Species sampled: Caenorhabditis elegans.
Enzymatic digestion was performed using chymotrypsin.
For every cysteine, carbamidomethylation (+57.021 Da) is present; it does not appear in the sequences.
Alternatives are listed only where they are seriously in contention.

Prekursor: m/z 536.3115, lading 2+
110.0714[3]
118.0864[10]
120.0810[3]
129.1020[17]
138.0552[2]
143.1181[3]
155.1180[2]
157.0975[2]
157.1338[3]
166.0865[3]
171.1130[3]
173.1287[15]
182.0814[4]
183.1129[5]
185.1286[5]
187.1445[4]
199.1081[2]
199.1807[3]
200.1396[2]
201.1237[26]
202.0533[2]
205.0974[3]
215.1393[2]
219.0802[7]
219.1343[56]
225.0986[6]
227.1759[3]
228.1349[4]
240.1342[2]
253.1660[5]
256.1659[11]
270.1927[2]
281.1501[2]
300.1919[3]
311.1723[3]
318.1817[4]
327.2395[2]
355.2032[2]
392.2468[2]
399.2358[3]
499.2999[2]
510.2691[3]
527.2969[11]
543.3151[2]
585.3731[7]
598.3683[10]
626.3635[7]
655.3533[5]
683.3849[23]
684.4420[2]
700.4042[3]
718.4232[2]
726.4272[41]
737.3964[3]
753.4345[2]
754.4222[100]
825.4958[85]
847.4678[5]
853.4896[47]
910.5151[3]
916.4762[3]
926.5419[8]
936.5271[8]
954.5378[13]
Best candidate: LREQVGAVTV, very high
Mods: none
Elemental formula: C46H82N14O15
Intensity explained: 78%
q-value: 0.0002
Protein's organism: Caenorhabditis elegans
Neutral mass: 1070.608 Da
Residues whose order the peaks leave open: L1-R2
Annotated peaks:
118.0864 y1+
129.1020 internal VG-CO
143.1181 internal AV-CO
157.0975 internal VG
171.1130 internal AV
200.1396 internal QV-CO
201.1237 y2-H2O+
219.1343 y2+
228.1349 internal QV
253.1660 b2-NH3+
270.1927 b2+
300.1919 y3-H2O+
399.2358 b3+
499.2999 a4+
510.2691 b4-NH3+
527.2969 b4+
598.3683 a5+
626.3635 b5+
683.3849 b6+
726.4272 a7+
737.3964 b7-NH3+
754.4222 b7+
825.4958 a8+
853.4896 b8+
926.5419 a9+
936.5271 b9-H2O+
954.5378 b9+